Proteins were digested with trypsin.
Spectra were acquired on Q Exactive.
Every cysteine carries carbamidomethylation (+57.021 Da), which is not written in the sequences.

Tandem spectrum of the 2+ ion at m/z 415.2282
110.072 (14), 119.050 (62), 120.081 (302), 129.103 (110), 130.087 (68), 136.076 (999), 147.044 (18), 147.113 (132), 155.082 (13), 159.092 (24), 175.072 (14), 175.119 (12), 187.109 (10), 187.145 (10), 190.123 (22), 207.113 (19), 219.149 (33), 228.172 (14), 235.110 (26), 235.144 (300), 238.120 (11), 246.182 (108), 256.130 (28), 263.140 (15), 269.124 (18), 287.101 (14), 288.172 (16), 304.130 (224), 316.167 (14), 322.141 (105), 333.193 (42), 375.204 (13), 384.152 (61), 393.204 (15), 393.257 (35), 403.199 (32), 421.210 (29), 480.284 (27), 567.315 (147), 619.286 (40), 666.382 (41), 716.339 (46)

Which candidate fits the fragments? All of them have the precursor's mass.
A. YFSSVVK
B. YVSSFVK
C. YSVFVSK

The answer is B.

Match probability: 99%
Interpreted peaks: 120.081 -> imm F | 129.103 -> y1-H2O | 130.087 -> y1-NH3 | 136.076 -> imm Y | 147.113 -> y1 | 175.072 -> SS internal | 187.109 -> VS internal | 207.113 -> SF-CO internal | 228.172 -> y2-H2O | 235.110 -> SF internal | 235.144 -> a2 | 246.182 -> y2 | 263.140 -> b2 | 304.130 -> SSF-H2O internal | 322.141 -> SSF internal | 421.210 -> VSSF internal | 480.284 -> y4 | 567.315 -> y5 | 666.382 -> y6